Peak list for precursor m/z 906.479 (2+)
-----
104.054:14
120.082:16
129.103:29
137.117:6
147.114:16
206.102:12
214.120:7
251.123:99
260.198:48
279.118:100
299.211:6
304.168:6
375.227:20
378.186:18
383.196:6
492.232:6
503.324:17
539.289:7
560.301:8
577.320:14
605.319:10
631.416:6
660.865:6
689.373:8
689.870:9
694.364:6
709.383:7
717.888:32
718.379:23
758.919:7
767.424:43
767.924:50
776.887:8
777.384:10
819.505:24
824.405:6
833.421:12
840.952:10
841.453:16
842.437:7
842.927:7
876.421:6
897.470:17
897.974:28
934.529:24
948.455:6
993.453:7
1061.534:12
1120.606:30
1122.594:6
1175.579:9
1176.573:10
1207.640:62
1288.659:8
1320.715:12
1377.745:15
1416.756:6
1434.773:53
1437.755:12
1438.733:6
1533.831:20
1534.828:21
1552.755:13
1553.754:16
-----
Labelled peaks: 104.054 [M immonium], 120.082 [F immonium], 129.103 [y1-H2O], 147.114 [y1], 214.120 [internal VGG], 251.123 [a2], 260.198 [y2], 279.118 [b2], 304.168 [internal FVG], 375.227 [y3], 378.186 [b3], 492.232 [b5], 503.324 [y4], 577.320 [a6], 605.319 [b6], 631.416 [y5], 660.865 [y11 2+], 689.373 [y12 2+], 689.870 [y12 2+ iso1], 709.383 [y13-NH3 2+], 717.888 [y13 2+], 758.919 [y14-NH3 2+], 767.424 [y14 2+], 767.924 [y14 2+ iso1], 776.887 [b14 2+], 777.384 [b14 2+ iso1], 819.505 [y7], 824.405 [b15-H2O 2+], 833.421 [b15 2+], 840.952 [y15 2+], 841.453 [y15 2+ iso1], 897.470 [p-H2O 2+], 897.974 [p-NH3 2+], 934.529 [y8], 993.453 [b9], 1120.606 [y9], 1207.640 [y10], 1320.715 [y11], 1377.745 [y12], 1416.756 [y13-H2O], 1434.773 [y13], 1533.831 [y14], 1534.828 [y14 iso1], 1552.755 [b14], 1553.754 [b14 iso1]
Best candidate: MFVGGLSWDTSKKDLK
Probability correct: 0.99
Competing matches: none
Formula: C82H130N20O24S | Share of listed intensity explained: 86% | Bonds covered: 14 of 15 | Organism: Homo sapiens | Neutral mass: 1810.943 Da | Residues whose order the peaks leave open: T10-S11

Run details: Derived from Homo sapiens. Recorded for this sample: extract: whole proteome; method: triplex SILAC (light/medium/heavy), basic reversed-phase fractionation, Q Exactive; silac mix: light DMSO, medium lenalidomide 1 uM, heavy lenalidomide 10 uM; fraction: 23. Digest: trypsin. Fragmentation type: HCD.